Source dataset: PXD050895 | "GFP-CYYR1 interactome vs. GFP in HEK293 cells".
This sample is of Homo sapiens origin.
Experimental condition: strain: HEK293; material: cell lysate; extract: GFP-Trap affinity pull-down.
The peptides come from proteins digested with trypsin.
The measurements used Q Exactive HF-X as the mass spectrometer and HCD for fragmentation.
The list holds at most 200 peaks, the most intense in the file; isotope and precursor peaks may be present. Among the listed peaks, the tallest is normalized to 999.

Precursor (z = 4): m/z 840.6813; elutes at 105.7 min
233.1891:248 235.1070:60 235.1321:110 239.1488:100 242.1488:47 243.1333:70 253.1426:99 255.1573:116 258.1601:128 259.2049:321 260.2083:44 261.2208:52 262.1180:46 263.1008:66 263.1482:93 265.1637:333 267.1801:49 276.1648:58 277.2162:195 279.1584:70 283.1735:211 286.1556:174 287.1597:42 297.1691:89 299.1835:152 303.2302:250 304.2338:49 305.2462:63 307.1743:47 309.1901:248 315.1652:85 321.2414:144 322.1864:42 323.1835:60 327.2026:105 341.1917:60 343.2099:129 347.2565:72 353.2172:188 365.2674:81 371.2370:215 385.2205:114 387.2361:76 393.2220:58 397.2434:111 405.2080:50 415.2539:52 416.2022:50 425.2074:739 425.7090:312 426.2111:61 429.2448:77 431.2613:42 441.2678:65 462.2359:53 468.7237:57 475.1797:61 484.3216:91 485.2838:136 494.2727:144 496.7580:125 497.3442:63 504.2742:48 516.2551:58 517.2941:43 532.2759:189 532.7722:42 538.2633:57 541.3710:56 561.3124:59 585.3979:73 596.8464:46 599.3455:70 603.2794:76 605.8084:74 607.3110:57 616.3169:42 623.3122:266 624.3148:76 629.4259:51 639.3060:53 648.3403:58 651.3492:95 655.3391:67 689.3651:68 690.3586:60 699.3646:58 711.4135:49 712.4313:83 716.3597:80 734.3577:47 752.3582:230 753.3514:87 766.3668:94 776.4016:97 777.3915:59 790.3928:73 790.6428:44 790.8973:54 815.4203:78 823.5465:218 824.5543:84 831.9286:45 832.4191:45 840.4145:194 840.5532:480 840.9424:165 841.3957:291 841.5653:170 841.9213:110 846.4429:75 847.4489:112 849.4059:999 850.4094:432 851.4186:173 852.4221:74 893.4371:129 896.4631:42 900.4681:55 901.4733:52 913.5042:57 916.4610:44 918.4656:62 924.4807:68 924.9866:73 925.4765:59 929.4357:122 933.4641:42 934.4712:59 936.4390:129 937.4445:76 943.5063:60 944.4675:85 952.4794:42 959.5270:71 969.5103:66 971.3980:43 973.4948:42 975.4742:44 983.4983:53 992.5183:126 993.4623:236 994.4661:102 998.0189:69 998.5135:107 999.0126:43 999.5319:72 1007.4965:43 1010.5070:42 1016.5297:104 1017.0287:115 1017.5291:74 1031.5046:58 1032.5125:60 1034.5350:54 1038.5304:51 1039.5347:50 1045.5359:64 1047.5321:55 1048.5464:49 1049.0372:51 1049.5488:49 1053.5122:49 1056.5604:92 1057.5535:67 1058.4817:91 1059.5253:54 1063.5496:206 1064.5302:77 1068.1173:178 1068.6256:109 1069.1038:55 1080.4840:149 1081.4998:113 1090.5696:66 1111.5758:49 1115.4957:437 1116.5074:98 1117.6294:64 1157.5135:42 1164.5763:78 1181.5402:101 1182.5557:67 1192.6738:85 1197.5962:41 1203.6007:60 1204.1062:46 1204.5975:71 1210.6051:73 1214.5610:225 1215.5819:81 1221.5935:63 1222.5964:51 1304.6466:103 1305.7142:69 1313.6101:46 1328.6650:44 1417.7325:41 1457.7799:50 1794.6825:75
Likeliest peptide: LAPDFDKIVESLSLLKDFFTSGSPEETAFR
Match probability: 0.90
Close rivals: none in contention
Mods: none | Formula: C154H235N35O49 | Calculated monoisotopic mass: 3358.6973 Da | Error: -0.4 ppm | Intensity explained: 24% | Cleavages seen: 10 of 29 | Residues the ladder does not order: L1-F19, F29-R30
Assignments:
ion	m/z
y7	849.41
y7++	425.21
y7 isotope	850.41
y7++ isotope	425.71
y5	623.31
y9	993.46
y6	752.36
y7 2nd isotope	851.42
y10	1080.48
y4	494.27
y8	936.44
y9 isotope	994.47
y11	1181.54
internal-PDFDKI	716.36
y19-NH3++	1064.53
y5 isotope	624.31
y8 isotope	937.44
internal-PDFDK	603.28
y7 3rd isotope	852.42
y7++ 2nd isotope	426.21
internal-PDFD	475.18
y3	393.22
b13-H2O++	699.36
y8++	468.72
internal-KDFF	538.26
y7-H2O++	416.20
b10-NH3	1111.58
y18-H2O++	1007.50
y2	322.19